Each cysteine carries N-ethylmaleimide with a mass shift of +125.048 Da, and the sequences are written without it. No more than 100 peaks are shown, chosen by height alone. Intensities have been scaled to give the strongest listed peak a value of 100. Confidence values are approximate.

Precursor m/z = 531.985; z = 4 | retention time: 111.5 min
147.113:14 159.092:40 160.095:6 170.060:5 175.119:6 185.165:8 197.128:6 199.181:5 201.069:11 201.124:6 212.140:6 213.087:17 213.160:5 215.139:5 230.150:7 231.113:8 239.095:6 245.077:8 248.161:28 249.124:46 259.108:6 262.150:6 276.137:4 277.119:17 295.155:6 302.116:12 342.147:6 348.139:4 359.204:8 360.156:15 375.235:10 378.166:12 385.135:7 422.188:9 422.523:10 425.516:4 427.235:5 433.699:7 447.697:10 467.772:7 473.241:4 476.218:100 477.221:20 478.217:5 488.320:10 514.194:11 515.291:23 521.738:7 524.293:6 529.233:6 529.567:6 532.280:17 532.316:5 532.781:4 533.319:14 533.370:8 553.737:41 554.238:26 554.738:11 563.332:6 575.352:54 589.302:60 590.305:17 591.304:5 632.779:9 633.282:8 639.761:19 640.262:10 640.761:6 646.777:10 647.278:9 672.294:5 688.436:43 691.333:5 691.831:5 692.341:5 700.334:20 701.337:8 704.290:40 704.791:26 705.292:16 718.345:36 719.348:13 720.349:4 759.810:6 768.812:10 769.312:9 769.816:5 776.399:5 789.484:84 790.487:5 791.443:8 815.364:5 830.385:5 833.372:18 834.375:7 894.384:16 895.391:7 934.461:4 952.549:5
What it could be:
#1 M[Oxidation]KDKCFPDWDEICTK (confidence 99%)
Molecular formula: C93H137N21O30S3; Calculated mass: 2123.9002 Da; Measured neutral mass: 2123.911 Da; Residues whose order the peaks leave open: M1-K2, D3-F6, P7-D8
What each peak is: 147.113 = y1, 159.092 = W immonium, 160.095 = W immonium iso1, 212.140 = b2-CH4SO, 213.087 = int. PD, 230.150 = y2-H2O, 245.077 = int. DE, 248.161 = y2, 259.108 = b2-NH3, 276.137 = b2, 295.155 = y4++, 302.116 = int. DW, 342.147 = int. IC, 360.156 = int. FPD, 447.697 = b6++, 476.218 = y3, 477.221 = y3 iso1, 514.194 = int. PDWD, 553.737 = b8++, 554.238 = b8++ iso1, 554.738 = b8++ iso2, 589.302 = y4, 590.305 = y4 iso1, 591.304 = y4 iso2, 646.777 = b9++, 647.278 = b9++ iso1, 700.334 = y5-H2O, 701.337 = y5-H2O iso1, 704.290 = b10++, 704.791 = b10++ iso1, 705.292 = b10++ iso2, 718.345 = y5, 719.348 = y5 iso1, 720.349 = y5 iso2, 759.810 = b11-H2O++, 768.812 = b11++, 769.312 = b11++ iso1, 769.816 = b11++ iso2, 815.364 = y6-H2O, 830.385 = b6-CH4SO, 833.372 = y6, 834.375 = y6 iso1, 894.384 = b6, 895.391 = b6 iso1

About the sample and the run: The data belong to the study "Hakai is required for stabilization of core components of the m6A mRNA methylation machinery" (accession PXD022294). Taxon: Drosophila melanogaster. Sample details: strain: S2R+; material: cells; silac mix: Hakai knockdown (heavy) vs lacZ control knockdown (light), forward. Proteolysis: trypsin. MS instrument: Q Exactive Plus | fragmentation: HCD.